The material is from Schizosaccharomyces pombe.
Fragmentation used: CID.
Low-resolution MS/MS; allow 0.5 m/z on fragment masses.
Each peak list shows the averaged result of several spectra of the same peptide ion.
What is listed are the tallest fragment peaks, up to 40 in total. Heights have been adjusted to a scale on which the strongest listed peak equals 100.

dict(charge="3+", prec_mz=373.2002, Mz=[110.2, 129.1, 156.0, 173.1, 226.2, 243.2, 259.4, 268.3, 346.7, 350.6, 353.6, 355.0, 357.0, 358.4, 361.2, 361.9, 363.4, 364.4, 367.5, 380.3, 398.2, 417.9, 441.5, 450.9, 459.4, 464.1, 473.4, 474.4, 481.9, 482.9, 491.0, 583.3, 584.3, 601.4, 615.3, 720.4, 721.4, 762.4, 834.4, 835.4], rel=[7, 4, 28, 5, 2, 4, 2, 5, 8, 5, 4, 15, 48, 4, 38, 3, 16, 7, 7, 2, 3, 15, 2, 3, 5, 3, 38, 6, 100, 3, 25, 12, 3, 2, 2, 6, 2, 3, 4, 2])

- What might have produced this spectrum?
  SLRPEHNKH [99%]

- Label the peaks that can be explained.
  {"immonium H": 110.2, "y1+": 156.0, "a2+": 173.1, "y4++": 268.3, "y3+": 398.2, "b7++": 417.9, "y7++": 459.4, "b8++": 481.9, "b5+": 583.3, "b5+ 13C": 584.3, "b6+": 720.4, "b6+ 13C": 721.4, "b7+": 834.4, "b7+ 13C": 835.4}